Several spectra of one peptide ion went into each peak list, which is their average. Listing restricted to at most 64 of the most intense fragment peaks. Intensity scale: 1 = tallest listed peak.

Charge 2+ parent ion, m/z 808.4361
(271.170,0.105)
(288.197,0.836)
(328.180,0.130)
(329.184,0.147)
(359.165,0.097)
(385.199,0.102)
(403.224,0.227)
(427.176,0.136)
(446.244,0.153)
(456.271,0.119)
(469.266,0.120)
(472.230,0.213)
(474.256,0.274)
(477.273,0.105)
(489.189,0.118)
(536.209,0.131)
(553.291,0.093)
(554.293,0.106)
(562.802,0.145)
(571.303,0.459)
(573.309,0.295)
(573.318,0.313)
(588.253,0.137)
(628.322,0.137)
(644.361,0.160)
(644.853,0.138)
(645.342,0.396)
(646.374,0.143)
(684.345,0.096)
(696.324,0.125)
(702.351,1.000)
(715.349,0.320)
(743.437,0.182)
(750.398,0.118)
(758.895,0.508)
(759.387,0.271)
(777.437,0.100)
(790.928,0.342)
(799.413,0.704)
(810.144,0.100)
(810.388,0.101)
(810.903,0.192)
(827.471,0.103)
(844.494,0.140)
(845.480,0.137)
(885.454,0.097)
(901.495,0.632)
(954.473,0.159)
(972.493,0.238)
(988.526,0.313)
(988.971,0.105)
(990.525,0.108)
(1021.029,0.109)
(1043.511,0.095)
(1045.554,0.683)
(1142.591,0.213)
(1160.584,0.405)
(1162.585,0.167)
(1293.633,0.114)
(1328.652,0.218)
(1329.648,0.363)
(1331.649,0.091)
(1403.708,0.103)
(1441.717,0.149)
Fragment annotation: 288.197 is y2; 403.224 is y3; 474.256 is y4; 573.318 is y5; 644.361 is y6; 743.437 is y7; 844.494 is y8; 901.495 is y9; 988.526 is y10; 1045.554 is y11; 1160.584 is y12; 644.853 is y13^2; 1403.708 is y14; 702.351 is y14^2; 758.895 is y15^2; 328.180 is b3; 456.271 is b4; 571.303 is b5; 628.322 is b6; 715.349 is b7; 972.493 is b10; 1043.511 is b11; 1142.591 is b12; 1328.652 is b14; 1441.717 is b15; 271.170 is y2-NH3; 385.199 is y3-H2O; 827.471 is y8-NH3; 750.398 is y15-NH3^2; 553.291 is b5-H2O; 554.293 is b5-NH3; 954.473 is b10-H2O; 562.802 is b12-H2O^2; 799.413 is prec-H2O^2; 472.230 is int(LDKD); 759.387 is y15^2 isotope
Match: VLDKDGSGTVAVADLR (high, 99%)
Intensity explained: 70%
Order taken from the database: none

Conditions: Sampled organism(s): Zea mays. How were the ions fragmented? By CID.